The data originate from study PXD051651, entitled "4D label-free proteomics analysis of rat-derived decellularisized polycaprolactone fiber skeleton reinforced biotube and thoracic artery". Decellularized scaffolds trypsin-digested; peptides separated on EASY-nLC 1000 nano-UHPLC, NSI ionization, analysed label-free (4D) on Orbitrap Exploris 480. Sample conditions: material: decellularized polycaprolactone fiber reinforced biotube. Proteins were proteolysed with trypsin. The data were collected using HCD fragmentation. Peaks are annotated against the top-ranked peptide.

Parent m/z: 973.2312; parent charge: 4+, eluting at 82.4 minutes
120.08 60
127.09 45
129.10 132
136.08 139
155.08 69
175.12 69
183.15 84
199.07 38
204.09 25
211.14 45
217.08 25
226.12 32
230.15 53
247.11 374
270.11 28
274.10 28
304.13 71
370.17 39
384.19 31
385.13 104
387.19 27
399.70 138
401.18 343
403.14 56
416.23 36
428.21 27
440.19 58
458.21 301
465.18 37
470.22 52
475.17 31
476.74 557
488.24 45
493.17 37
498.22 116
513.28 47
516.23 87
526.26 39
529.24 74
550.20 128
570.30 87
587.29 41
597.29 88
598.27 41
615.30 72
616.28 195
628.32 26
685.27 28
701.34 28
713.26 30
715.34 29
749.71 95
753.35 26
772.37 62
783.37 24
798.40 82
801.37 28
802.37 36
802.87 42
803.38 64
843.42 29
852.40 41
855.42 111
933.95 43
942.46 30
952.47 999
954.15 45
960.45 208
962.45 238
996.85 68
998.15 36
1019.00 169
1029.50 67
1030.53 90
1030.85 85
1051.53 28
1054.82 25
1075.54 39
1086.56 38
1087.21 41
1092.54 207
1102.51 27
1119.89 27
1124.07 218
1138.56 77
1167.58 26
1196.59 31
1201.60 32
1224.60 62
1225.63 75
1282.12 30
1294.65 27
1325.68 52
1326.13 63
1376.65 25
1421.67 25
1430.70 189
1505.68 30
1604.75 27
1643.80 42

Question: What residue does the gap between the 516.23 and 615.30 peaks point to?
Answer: Observed 99.07, residue mass 99.07, matched to valine (V).

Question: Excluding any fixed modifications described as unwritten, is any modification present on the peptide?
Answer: Yes, the following: carbamidomethylation on C25.

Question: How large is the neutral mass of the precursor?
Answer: 3888.896 Da, the result of (m/z minus 1.00728) times 4.

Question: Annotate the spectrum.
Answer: 136.08 = imm. Y | 175.12 = y(1) | 199.07 = b(2)-H2O | 217.08 = b(2) | 270.11 = b(3)-H2O | 385.13 = b(4)-H2O | 403.14 = b(4) | 416.23 = int. WTK | 470.22 = int. PLSDG | 488.24 = a(5) | 498.22 = b(5)-H2O | 513.28 = int. WTKP | 516.23 = b(5) | 597.29 = b(6)-H2O | 615.30 = b(6) | 749.71 = y(19)(3+) | 753.35 = y(12)(2+) | 783.37 = b(7)-H2O | 801.37 = b(7) | 802.87 = y(13)(2+) | 852.40 = y(14)(2+) | 933.95 = y(15)(2+) | 954.15 = y(26)(3+) | 960.45 = y(8) | 962.45 = y(16)(2+) | 1019.00 = y(17)(2+) | 1030.53 = b(9) | 1075.54 = y(18)(2+) | 1092.54 = y(29)(3+) | 1124.07 = y(19)(2+) | 1167.58 = y(20)(2+) | 1201.60 = y(32)(3+) | 1224.60 = y(22)(2+) | 1282.12 = y(23)(2+) | 1376.65 = y(11) | 1430.70 = y(26)(2+) | 1505.68 = y(12) | 1604.75 = y(13) | 1643.80 = b(16)

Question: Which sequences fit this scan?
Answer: ESADLVWTKPLSDGGSPILGYVVEC(+57.02)QKPGTTQWDR (99%)